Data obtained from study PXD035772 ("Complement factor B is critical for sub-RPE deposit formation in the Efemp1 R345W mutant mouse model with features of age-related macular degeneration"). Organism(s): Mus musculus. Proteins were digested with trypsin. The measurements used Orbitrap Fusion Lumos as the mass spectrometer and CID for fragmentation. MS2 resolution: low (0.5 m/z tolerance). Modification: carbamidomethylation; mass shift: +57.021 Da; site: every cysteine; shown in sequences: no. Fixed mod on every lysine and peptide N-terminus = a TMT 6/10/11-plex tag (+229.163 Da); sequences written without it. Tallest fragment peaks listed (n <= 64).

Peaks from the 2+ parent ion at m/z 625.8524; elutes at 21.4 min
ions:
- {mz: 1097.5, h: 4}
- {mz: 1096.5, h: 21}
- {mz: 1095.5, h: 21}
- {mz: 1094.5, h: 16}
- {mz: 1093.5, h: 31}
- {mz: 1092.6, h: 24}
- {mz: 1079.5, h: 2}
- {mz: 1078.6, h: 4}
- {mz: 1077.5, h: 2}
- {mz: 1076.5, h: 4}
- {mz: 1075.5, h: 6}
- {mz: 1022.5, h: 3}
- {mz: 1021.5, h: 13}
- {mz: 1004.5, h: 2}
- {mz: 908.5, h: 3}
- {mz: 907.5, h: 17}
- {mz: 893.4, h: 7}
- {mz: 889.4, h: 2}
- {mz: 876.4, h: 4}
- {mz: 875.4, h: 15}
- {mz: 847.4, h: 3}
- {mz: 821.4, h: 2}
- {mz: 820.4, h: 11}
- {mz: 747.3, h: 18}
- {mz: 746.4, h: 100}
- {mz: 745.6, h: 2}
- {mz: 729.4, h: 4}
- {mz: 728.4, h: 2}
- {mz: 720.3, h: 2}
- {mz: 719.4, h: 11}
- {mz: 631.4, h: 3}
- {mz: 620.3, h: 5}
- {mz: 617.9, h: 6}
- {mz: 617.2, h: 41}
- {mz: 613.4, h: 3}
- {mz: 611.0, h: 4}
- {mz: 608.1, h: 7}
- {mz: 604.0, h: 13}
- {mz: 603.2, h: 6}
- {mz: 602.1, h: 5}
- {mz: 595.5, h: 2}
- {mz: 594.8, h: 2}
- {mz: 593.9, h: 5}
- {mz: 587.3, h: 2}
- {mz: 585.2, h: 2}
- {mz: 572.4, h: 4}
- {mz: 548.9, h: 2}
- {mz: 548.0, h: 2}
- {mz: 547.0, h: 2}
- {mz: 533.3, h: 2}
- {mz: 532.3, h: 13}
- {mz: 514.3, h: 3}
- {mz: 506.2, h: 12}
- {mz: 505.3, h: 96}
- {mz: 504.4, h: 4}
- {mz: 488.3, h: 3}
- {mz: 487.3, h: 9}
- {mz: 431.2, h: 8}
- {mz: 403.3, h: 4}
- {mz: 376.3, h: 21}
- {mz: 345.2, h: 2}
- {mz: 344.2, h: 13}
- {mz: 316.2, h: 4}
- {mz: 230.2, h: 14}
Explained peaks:
ion	m/z
a1	316.2
b1	344.2
y1	376.3
a2	403.3
b2	431.2
y2-H2O	487.3
a3	504.4
y2	505.3
y2 M+1	506.2
b3-H2O	514.3
b3	532.3
b3 M+1	533.3
b4-H2O	613.4
parent-H2O++	617.2
y3	620.3
b4	631.4
y4	719.4
y4 M+1	720.3
b5-H2O	728.4
b5-NH3	729.4
b5	746.4
b5 M+1	747.3
y5	820.4
y5 M+1	821.4
a6	847.4
b6	875.4
b6 M+1	876.4
y6-H2O	889.4
y6	907.5
y6 M+1	908.5
Likeliest peptide: NSTVDEK
Confidence in the match: 99%
Formula: C47[13C]8H93N11[15N]2O19; Monoisotopic mass: 1249.6920 Da; Bonds covered: 6 of 6; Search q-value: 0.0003; Source protein: Nuclear pore complex protein Nup153 (Nup153, E9Q3G8); Species: Mus musculus; Measured neutral mass: 1249.690 Da